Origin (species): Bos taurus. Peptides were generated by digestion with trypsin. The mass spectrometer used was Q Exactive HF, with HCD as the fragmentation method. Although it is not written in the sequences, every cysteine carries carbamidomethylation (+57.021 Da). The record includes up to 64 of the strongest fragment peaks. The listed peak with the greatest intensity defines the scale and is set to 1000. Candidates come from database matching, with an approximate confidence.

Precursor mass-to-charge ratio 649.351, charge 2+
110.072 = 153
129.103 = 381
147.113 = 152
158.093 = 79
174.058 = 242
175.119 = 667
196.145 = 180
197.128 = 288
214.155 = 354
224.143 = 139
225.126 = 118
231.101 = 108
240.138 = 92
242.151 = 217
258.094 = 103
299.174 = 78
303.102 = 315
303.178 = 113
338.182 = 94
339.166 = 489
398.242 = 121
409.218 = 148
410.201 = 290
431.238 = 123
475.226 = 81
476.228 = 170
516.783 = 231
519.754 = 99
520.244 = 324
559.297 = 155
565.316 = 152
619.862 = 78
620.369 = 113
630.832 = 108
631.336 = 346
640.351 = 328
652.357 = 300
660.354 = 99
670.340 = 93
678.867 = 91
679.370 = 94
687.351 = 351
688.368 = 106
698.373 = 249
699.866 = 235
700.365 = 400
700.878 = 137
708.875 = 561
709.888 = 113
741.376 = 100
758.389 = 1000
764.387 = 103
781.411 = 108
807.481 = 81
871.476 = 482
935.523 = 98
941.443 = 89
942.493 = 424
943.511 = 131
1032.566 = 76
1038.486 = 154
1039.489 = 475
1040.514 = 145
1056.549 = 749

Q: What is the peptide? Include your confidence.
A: QLNALAQQQQR
Match probability: 99%

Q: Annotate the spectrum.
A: y1-NH3 (158.093), y1 (175.119), a2 (214.155), b2-H2O (224.143), b2-NH3 (225.126), b2 (242.151), int LNA (299.174), y2 (303.178), b3-H2O (338.182), b3-NH3 (339.166), b4-H2O (409.218), b4-NH3 (410.201), y3 (431.238), y4 (559.297), prec-H2O++ (640.351), y5 (687.351), y6-NH3 (741.376), y6 (758.389), y7 (871.476), y8 (942.493), y9 (1056.549)